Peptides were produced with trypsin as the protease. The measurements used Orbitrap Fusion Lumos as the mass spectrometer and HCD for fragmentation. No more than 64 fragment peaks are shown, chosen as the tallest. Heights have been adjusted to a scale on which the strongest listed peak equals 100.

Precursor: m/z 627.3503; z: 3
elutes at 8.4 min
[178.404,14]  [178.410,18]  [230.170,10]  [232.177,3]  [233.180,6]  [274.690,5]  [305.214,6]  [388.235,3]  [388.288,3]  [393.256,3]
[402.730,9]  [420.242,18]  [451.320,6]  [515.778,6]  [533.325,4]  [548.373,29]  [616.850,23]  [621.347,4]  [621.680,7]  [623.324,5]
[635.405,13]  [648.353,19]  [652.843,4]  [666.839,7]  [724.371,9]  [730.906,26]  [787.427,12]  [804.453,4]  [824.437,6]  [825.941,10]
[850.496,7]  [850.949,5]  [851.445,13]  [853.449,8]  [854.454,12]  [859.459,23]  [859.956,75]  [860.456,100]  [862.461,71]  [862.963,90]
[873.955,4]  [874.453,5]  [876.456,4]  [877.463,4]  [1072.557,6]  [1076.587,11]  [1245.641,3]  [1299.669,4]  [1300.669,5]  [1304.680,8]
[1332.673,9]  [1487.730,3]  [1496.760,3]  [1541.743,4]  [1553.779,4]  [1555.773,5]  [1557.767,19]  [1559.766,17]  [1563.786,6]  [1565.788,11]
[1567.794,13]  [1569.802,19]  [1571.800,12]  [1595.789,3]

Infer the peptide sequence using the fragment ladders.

Charge 3+ and m/z 627.3503 put the neutral mass of the precursor at 1879.029 Da.

y ladder from the C-terminus, baseline water + proton = 19.018:
y1 451.320: +432.302 = K(+304.21)
y2 548.373: +97.053 = P
y3 635.405: +87.032 = S
y5 850.496: +215.091 = perhaps N + T, or Q + S (order unknown)
y7 1076.587: +226.091 = perhaps E + P (order unknown)
Last y ion to MH+: 803.45 = residues not identified by this step

The b series goes from the N-terminus, and its starting value is a proton (1.007):
b1 420.242: +419.235 = D with the terminal +304.21
b2 533.325: +113.083 = L/I
b3 648.353: +115.028 = D
b4 804.453: +156.100 = R
b 1245.641: +441.188 = residues not identified by this step
b 1332.673: +87.032 = S
Delta mass, final b ion to full peptide (MH+ minus water): 529.35 = perhaps K(+304.21) + P (order unknown)

So far the sequence reads [+304.2071]-DLDR[226.091][215.091]SPK[+304.2071], with masses in place of the unread parts. Read L as L or I.

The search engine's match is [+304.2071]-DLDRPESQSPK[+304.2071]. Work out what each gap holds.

226.091 = PE (calculated 226.095)
215.091 = SQ (calculated 215.091)
Total: 1879.030 Da calculated, 1879.029 Da from the precursor.

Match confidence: very high
Peak labels: y2^2 at 274.690, intact tag at 305.214, b4^2 at 402.730, b1 at 420.242, y1 at 451.320, b6^2 at 515.778, b2 at 533.325, y2 at 548.373, y8^2 at 616.850, prec-H2O^3 at 621.347, prec-NH3^3 at 621.680, b8^2 at 623.324, y3 at 635.405, b3 at 648.353, b9^2 at 666.839, y10^2 at 730.906, b4-NH3 at 787.427, b4 at 804.453, y5 at 850.496, y7 at 1076.587, b8 at 1245.641, a9 at 1304.680, b9 at 1332.673